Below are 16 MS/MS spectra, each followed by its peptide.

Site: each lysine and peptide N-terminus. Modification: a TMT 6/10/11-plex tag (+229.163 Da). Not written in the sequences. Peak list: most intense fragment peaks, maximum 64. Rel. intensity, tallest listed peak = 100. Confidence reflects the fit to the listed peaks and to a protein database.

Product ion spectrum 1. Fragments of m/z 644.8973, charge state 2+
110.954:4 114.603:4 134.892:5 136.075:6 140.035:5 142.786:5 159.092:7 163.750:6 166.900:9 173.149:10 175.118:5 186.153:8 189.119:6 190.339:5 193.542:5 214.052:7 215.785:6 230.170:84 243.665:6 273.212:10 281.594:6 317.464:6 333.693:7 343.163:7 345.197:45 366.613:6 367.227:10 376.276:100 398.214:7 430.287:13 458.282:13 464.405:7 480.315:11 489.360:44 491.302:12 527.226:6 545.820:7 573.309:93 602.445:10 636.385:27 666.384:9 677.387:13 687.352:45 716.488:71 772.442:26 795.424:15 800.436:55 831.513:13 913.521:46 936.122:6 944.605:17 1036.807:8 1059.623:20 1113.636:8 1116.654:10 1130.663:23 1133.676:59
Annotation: 230.170 is cleaved tag, 343.163 is internal LDN, 345.197 is b1, 376.276 is y1, 430.287 is a2, 458.282 is b2, 489.360 is y2, 573.309 is b3, 602.445 is y3, 636.385 is p-NH3^2, 687.352 is b4, 716.488 is y4, 772.442 is a5, 800.436 is b5, 831.513 is y5, 913.521 is b6, 944.605 is y6
Interpretation: DLDNLIK, probability 0.99
Molecular formula: C52[13C]8H103N11[15N]2O17
Intensity explained: 65%
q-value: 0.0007
Stretches of unproven order: none

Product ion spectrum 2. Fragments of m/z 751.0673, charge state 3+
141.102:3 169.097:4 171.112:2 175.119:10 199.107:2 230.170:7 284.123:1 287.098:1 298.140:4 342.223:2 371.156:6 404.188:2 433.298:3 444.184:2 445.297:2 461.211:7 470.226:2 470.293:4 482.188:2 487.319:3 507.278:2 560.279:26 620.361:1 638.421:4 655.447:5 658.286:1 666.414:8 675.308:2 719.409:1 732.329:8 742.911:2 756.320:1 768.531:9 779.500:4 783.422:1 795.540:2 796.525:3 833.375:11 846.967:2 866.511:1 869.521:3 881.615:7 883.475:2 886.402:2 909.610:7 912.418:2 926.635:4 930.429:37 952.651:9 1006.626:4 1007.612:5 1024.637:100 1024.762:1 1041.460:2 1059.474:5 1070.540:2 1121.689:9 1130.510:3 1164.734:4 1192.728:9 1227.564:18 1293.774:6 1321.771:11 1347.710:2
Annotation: 141.102 is internal PA-CO, 169.097 is internal PA, 171.112 is internal PT-CO, 175.119 is y1, 199.107 is internal PT, 230.170 is cleaved tag, 284.123 is internal DPA, 287.098 is internal GGGD, 298.140 is internal PAE, 342.223 is b4^2, 371.156 is internal PTGD, 404.188 is y4, 444.184 is y5-NH3, 461.211 is y5, 470.226 is internal PTGDV, 470.293 is b2-NH3, 487.319 is b2, 560.279 is y6, 658.286 is y7-NH3, 666.414 is b4-NH3, 675.308 is y7, 732.329 is y8, 768.531 is a5, 779.500 is b5-NH3, 796.525 is b5, 833.375 is y9, 881.615 is a6, 909.610 is b6, 912.418 is y10-H2O, 930.429 is y10, 1006.626 is b7-H2O, 1007.612 is b7-NH3, 1024.637 is b7, 1041.460 is y11-H2O, 1059.474 is y11, 1121.689 is b8, 1130.510 is y12, 1164.734 is a9, 1192.728 is b9, 1227.564 is y13, 1293.774 is a10, 1321.771 is b10
Interpretation: TRPVILDPAEPTGDVGGGDR, probability 0.99
Molecular formula: C93[13C]4H160N27[15N]O33
Intensity explained: 87%
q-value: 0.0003
Protein match: 2'-5' oligoadenylate synthase (OAS2, A0A8C0RU81)
Stretches of unproven order: T1-R2, P3-V4, G17-D19

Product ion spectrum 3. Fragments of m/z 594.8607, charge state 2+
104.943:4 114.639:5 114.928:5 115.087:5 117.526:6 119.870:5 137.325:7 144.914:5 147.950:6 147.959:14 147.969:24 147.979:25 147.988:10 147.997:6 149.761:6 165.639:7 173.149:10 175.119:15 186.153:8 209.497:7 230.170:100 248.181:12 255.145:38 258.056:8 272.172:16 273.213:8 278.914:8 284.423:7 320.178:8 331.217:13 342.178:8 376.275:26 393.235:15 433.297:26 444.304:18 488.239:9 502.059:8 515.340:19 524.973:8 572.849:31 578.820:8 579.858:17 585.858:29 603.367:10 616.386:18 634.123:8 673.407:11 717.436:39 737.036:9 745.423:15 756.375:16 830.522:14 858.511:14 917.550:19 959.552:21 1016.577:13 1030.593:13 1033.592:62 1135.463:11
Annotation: 175.119 is y1, 230.170 is cleaved tag, 255.145 is y2-NH3, 272.172 is y2, 331.217 is b1, 342.178 is y3-NH3, 444.304 is b2, 515.340 is b3, 585.858 is p-H2O^2, 616.386 is b4, 717.436 is b5, 745.423 is y7, 830.522 is b6, 858.511 is y8, 917.550 is b7
Interpretation: TLATTLSPR, probability 0.99
Molecular formula: C49[13C]4H94N13[15N]O16
Intensity explained: 41%
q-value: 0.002
Protein match: HEAT repeat-containing protein 1 (HEATR1, A0A8C0RV46)
Stretches of unproven order: none

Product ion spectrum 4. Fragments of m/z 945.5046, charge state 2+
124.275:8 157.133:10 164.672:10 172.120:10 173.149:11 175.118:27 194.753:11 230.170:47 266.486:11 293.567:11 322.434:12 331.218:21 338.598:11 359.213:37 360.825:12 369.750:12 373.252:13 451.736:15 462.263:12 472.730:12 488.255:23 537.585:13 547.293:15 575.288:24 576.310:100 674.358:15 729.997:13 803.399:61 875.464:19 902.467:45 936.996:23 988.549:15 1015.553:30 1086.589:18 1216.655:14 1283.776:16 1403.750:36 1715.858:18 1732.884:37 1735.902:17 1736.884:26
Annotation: 175.118 is y1, 230.170 is cleaved tag, 331.218 is a1, 359.213 is b1, 462.263 is y4, 488.255 is b2, 547.293 is a3, 575.288 is b3, 576.310 is y5, 674.358 is b4, 803.399 is b5, 875.464 is y8, 902.467 is b6, 936.996 is p-NH3^2, 988.549 is y9, 1015.553 is b7, 1086.589 is b8, 1216.655 is y11
Interpretation: EESVEVLAIDNTSVR, probability 0.99
Molecular formula: C77[13C]4H137N20[15N]O30
Intensity explained: 61%
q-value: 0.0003
Protein match: Methylmalonyl-CoA mutase, mitochondrial (MMUT, A0A8C0MC30)
Stretches of unproven order: I9-D10, T12-V14

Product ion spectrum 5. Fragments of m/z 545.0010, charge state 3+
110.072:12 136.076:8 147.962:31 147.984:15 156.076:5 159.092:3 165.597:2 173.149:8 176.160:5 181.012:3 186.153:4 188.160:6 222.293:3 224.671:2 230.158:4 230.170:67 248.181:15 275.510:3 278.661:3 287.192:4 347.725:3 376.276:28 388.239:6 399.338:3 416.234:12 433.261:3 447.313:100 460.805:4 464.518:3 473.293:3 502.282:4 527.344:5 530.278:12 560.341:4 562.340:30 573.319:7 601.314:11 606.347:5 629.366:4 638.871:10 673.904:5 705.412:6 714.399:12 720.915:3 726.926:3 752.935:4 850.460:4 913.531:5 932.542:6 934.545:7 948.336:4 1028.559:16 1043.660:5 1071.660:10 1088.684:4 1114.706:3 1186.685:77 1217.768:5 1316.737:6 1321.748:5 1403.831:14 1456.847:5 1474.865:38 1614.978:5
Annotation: 230.170 is cleaved tag, 287.192 is b1, 376.276 is y1, 388.239 is a2, 416.234 is b2, 447.313 is y2, 473.293 is internal KD, 502.282 is a3, 530.278 is b3, 562.340 is y3, 573.319 is a4, 601.314 is b4, 629.366 is b8^2, 673.904 is y8^2, 714.399 is b5, 1043.660 is a6, 1071.660 is b6, 1186.685 is b7, 1217.768 is y7
Interpretation: GENALKDAK, probability 0.99
Molecular formula: C63[13C]12H128N15[15N]3O21
Intensity explained: 57%
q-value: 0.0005
Protein match: Keratin, type II cytoskeletal 1 (KRT1, P04264)
Stretches of unproven order: none

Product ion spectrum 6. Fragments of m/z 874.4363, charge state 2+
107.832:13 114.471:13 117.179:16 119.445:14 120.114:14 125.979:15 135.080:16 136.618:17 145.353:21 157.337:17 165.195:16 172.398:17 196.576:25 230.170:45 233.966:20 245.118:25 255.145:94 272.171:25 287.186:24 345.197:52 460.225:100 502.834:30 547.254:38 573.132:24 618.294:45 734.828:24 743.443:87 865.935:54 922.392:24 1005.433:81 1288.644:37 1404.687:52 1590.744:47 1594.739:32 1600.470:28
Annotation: 230.170 is cleaved tag, 255.145 is y2-NH3, 272.171 is y2, 345.197 is b1, 460.225 is b2, 547.254 is b3, 618.294 is b4, 743.443 is y7, 865.935 is p-NH3^2, 1005.433 is b8, 1288.644 is y13
Interpretation: DDSAQGSDVSLTAPR, probability 0.90
Molecular formula: C68[13C]4H119N20[15N]O29
Intensity explained: 55%
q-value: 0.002
Stretches of unproven order: Q5-D8, V9-A13, P14-R15

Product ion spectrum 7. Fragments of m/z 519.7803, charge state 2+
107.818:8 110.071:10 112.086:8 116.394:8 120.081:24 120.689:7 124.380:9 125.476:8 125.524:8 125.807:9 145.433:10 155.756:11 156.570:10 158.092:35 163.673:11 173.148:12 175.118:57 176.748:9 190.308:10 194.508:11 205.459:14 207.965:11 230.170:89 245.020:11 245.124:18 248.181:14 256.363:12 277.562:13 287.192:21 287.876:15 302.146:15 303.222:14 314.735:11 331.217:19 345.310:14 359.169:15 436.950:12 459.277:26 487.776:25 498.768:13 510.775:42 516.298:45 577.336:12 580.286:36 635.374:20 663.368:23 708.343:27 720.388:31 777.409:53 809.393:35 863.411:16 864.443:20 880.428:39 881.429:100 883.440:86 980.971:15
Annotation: 112.086 is imm. R-NH3, 120.081 is imm. F, 158.092 is y1-NH3, 175.118 is y1, 230.170 is cleaved tag, 245.124 is y2-NH3, 302.146 is y3-NH3, 303.222 is a1, 331.217 is b1, 359.169 is y4-NH3, 459.277 is b2, 510.775 is p-H2O^2, 516.298 is b3, 580.286 is y6, 635.374 is a4, 663.368 is b4, 708.343 is y7, 720.388 is b5, 777.409 is b6, 864.443 is b7
Interpretation: TQGFGGSR, probability 0.99
Molecular formula: C41[13C]4H72N13[15N]O14
Intensity explained: 49%
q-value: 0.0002
Protein match: Kunitz-type protease inhibitor 1 (SPINT1, A0A8C0TZ26)
Stretches of unproven order: none

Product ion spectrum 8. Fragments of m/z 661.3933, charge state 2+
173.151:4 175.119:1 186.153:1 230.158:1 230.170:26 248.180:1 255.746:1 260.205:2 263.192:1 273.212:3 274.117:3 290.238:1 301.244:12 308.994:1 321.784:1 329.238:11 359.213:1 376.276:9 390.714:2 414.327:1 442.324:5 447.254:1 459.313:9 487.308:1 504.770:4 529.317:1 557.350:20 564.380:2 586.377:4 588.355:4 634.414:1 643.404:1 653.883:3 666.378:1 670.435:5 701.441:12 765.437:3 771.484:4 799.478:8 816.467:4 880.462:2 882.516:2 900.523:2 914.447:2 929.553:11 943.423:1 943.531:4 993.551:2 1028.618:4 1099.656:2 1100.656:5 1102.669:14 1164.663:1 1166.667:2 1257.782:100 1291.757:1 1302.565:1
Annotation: 230.170 is cleaved tag, 301.244 is a1, 329.238 is b1, 376.276 is y1, 414.327 is a2, 442.324 is b2, 459.313 is y2-CH4SO, 557.350 is b3, 588.355 is y3-CH4SO, 670.435 is b4, 701.441 is y4-CH4SO, 765.437 is y4, 771.484 is a5, 799.478 is b5, 816.467 is y5-CH4SO, 880.462 is y5, 882.516 is b6-CH4SO, 929.553 is y6-CH4SO, 993.551 is y6
Interpretation: VLDLEM(ox)K, probability 0.99
Molecular formula: C53[13C]8H106N10[15N]2O17S
Intensity explained: 45%
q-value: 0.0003
Stretches of unproven order: none

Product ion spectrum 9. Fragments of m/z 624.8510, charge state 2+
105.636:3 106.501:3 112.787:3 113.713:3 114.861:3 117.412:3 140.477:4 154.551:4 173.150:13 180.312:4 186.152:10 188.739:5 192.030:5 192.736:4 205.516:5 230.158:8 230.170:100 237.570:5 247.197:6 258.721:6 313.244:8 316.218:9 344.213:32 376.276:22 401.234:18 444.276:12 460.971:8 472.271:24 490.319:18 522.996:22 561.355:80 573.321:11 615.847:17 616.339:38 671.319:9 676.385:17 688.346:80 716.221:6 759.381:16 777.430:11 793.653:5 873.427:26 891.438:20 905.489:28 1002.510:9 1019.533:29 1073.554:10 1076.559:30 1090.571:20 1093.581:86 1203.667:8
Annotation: 230.170 is cleaved tag, 316.218 is a1, 344.213 is b1, 376.276 is y1, 401.234 is b2, 444.276 is a3, 472.271 is b3, 490.319 is y2, 561.355 is y3, 573.321 is b4, 615.847 is p-H2O^2, 616.339 is p-NH3^2, 671.319 is b5-NH3, 676.385 is y4, 688.346 is b5, 759.381 is b6, 777.430 is y5, 873.427 is b7, 905.489 is y7
Interpretation: NGATDANK, probability 0.99
Molecular formula: C46[13C]8H91N13[15N]2O18
Intensity explained: 61%
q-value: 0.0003
Protein match: Mucin-1 (MUC1, A0A8C0PE41)
Stretches of unproven order: none

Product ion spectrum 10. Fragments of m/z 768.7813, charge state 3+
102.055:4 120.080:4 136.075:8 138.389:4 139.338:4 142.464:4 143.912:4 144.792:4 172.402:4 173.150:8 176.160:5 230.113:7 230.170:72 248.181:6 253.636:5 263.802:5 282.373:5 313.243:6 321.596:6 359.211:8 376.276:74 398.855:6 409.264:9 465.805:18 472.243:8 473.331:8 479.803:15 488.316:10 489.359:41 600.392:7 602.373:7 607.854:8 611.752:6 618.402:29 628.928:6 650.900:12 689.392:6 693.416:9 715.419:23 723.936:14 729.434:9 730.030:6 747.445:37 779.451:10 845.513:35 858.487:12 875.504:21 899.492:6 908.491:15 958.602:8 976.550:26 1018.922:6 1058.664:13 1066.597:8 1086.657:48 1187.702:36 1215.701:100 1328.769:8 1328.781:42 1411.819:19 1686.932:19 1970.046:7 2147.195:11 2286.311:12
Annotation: 102.055 is imm. E, 230.113 is internal TQ, 230.170 is cleaved tag, 359.211 is b1, 376.276 is y1, 472.243 is internal QELT, 479.803 is b4^2, 489.359 is y2, 600.392 is y3-H2O, 618.402 is y3, 715.419 is b8^2, 729.434 is y4-H2O, 747.445 is y4, 779.451 is b9^2, 845.513 is b3, 875.504 is y5, 899.492 is b11-H2O^2, 908.491 is b11^2, 958.602 is b4, 976.550 is y6, 1058.664 is a5, 1086.657 is b5, 1187.702 is a6, 1215.701 is b6, 1328.781 is b7, 1411.819 is b8-H2O, 1686.932 is b10
Interpretation: EKELQELTQEEIK, probability 0.99
Molecular formula: C93[13C]12H177N20[15N]3O33
Intensity explained: 73%
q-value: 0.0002
Protein match: Structural maintenance of chromosomes protein (SMC4, A0A8C0TEW8)
Stretches of unproven order: K2-E3

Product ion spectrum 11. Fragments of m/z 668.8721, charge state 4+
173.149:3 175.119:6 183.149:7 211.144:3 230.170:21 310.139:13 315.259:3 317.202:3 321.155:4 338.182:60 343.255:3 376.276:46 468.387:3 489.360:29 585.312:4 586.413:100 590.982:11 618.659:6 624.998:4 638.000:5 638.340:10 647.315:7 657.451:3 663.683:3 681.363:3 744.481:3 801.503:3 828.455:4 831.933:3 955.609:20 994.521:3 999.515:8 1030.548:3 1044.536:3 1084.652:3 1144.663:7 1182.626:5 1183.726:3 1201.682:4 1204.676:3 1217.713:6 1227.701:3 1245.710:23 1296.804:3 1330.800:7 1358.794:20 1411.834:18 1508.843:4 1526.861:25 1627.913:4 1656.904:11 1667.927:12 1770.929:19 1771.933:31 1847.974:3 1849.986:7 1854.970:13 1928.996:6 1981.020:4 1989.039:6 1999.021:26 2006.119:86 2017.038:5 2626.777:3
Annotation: 183.149 is internal PL-CO, 211.144 is internal PL, 230.170 is cleaved tag, 376.276 is y1, 489.360 is y2, 586.413 is y3, 590.982 is b11^3, 657.451 is y4, 744.481 is y5, 801.503 is y6, 828.455 is b10^2, 955.609 is b4, 999.515 is b14-H2O^2, 1084.652 is b5, 1183.726 is b6, 1296.804 is b7, 1411.834 is b8, 1508.843 is b9-H2O, 1526.861 is b9, 1770.929 is b11, 1771.933 is b11 isotope, 1928.996 is b13
Interpretation: RKPDEVLDDEDTGSAPLK, probability 0.99
Molecular formula: C107[13C]12H197N26[15N]3O39
Intensity explained: 47%
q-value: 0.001
Protein match: Basigin (BSG, A0A8C0YVS3)
Stretches of unproven order: R1-D4

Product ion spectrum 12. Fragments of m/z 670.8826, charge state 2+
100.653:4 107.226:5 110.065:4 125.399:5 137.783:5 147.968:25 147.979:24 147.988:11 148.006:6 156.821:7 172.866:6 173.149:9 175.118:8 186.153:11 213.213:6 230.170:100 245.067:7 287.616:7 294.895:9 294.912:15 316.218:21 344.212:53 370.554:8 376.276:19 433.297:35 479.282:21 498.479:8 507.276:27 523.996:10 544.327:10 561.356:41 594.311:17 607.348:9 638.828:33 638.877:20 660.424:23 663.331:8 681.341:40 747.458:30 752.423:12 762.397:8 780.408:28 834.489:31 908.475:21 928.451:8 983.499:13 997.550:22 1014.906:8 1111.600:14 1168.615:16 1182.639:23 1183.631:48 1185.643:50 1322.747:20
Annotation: 230.170 is cleaved tag, 316.218 is a1, 344.212 is b1, 376.276 is y1, 433.297 is y2, 479.282 is a2, 507.276 is b2, 544.327 is y3-NH3, 561.356 is y3, 594.311 is b3, 660.424 is y4, 663.331 is b4-H2O, 681.341 is b4, 747.458 is y5, 762.397 is b5-H2O, 780.408 is b5, 834.489 is y6, 908.475 is b6, 997.550 is y7
Interpretation: NYSSVQGK, probability 0.99
Molecular formula: C53[13C]8H99N13[15N]2O18
Intensity explained: 54%
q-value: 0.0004
Protein match: Dystonin (DST, A0A8P0S896)
Stretches of unproven order: none

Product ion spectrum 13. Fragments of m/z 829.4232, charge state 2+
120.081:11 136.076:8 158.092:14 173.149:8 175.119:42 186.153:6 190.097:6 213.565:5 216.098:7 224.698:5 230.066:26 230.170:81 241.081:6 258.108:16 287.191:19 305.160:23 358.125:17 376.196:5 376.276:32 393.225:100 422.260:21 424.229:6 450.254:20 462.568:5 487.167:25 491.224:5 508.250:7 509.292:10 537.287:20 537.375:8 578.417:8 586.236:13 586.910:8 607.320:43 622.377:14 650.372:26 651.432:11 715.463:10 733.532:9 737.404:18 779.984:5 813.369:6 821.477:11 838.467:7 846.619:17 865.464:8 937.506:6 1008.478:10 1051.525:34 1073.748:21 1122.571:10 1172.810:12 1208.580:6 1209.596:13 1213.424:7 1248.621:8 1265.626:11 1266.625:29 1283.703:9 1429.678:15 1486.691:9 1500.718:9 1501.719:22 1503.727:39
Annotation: 120.081 is imm. F, 136.076 is imm. Y, 158.092 is y1-NH3, 175.119 is y1, 216.098 is internal SQ, 230.170 is cleaved tag, 287.191 is b1, 305.160 is y2-NH3, 376.196 is y3-NH3, 393.225 is y3, 422.260 is a2, 450.254 is b2, 491.224 is y4-NH3, 508.250 is y4, 509.292 is a3, 537.287 is b3, 607.320 is y5, 622.377 is a4, 650.372 is b4, 737.404 is b5, 865.464 is b6, 1008.478 is y9, 1051.525 is b8, 1208.580 is y11, 1265.626 is b10
Interpretation: GYSLSQADVDAFR, probability 0.99
Molecular formula: C70[13C]4H113N18[15N]O24
Intensity explained: 54%
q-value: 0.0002
Protein match: Cysteine--tRNA ligase, cytoplasmic (CARS1, A0A8C0PGU1)
Stretches of unproven order: A7-D8, A11-F12

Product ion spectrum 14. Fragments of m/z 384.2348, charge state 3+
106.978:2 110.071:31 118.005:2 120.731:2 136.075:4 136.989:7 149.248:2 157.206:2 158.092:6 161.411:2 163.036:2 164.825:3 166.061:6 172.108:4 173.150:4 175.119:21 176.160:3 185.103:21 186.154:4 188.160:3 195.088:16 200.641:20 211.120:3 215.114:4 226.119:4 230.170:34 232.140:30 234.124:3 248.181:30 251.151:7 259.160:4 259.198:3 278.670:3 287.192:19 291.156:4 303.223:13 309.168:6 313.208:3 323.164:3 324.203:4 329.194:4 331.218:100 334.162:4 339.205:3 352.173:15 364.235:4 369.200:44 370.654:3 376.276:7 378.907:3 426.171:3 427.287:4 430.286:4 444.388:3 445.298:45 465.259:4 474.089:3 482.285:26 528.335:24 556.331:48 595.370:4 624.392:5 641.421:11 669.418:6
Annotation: 110.071 is imm. H, 158.092 is y1-NH3, 175.119 is y1, 185.103 is y3^2, 195.088 is internal HG, 215.114 is y2-NH3, 226.119 is internal PQ, 230.170 is cleaved tag, 232.140 is y2, 251.151 is internal IH, 303.223 is a1, 331.218 is b1, 339.205 is internal PQL, 352.173 is y3-NH3, 364.235 is internal LIH, 369.200 is y3, 465.259 is y4-NH3, 482.285 is y4, 528.335 is a3, 556.331 is b3, 595.370 is y5, 641.421 is a4, 669.418 is b4
Interpretation: TPQLIHGR, probability 0.99
Molecular formula: C48[13C]4H88N15[15N]O13
Intensity explained: 66%
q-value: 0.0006
Protein match: Ubiquitin carboxyl-terminal hydrolase 32 (USP32, A0A8C0RW24)
Stretches of unproven order: P2-Q3

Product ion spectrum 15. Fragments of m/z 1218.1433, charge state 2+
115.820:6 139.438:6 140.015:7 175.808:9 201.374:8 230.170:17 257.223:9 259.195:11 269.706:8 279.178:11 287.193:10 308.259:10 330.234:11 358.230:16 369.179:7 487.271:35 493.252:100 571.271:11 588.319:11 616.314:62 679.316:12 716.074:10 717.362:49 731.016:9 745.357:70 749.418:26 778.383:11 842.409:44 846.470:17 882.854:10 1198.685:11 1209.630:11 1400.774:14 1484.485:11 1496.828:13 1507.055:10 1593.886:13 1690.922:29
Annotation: 230.170 is cleaved tag, 259.195 is a1, 287.193 is b1, 330.234 is a2, 358.230 is b2, 487.271 is b3, 493.252 is y4, 588.319 is a4, 616.314 is b4, 679.316 is y6, 717.362 is a5, 745.357 is b5, 778.383 is y7, 842.409 is b6, 1209.630 is p-NH3^2, 1496.828 is y14, 1593.886 is y15, 1690.922 is y16
Interpretation: GAEEEPPPPLQAVLVADGFNR, probability 0.99
Molecular formula: C106[13C]4H172N27[15N]O34
Intensity explained: 71%
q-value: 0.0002
Protein match: Translation initiation factor eIF2B subunit epsilon (EIF2B5, A0A8C0N2D6)
Stretches of unproven order: P8-L14, A16-D17, G18-R21

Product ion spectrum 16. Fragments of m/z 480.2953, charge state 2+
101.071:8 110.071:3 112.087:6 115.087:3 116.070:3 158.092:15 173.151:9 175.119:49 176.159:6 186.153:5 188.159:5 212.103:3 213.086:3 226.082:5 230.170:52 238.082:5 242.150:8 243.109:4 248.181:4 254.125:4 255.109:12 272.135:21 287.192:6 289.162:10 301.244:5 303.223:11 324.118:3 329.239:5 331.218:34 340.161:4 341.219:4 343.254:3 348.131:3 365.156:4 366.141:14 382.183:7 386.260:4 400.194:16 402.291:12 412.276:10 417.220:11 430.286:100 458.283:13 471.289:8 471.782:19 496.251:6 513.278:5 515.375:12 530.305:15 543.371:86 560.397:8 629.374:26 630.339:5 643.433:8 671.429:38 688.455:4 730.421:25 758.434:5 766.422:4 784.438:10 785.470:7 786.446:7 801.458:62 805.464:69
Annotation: 112.087 is imm. R-NH3, 158.092 is y1-NH3, 175.119 is y1, 230.170 is cleaved tag, 242.150 is internal LGA, 243.109 is internal GAGG, 272.135 is y3-NH3, 289.162 is y3, 343.254 is b1, 400.194 is y5-NH3, 402.291 is a2, 412.276 is b2-H2O, 417.220 is y5, 430.286 is b2, 471.289 is p-H2O^2, 471.782 is p-NH3^2, 513.278 is y6-NH3, 515.375 is a3, 530.305 is y6, 543.371 is b3, 643.433 is a5, 671.429 is b5, 785.470 is b7
Interpretation: LSLGAGGR, probability 0.85; alternatively anything else, probability 0.15
Molecular formula: C38[13C]4H75N12[15N]O12
Intensity explained: 55%
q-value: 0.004
Protein match: Transmembrane protein 151A (TMEM151A, A0A8I3NTL7)
Stretches of unproven order: G4-A5

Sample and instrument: Derived from Canis lupus familiaris. Time-resolved APEX2 proximity proteomics of ZO-1 in MDCK-II cells after a calcium switch, to follow how tight junction composition changes during belt assembly. Samples are compared with the calcium-depleted state (time zero) using TMT10plex labelling. The digestion used trypsin. The peptides were measured on Orbitrap Fusion Lumos.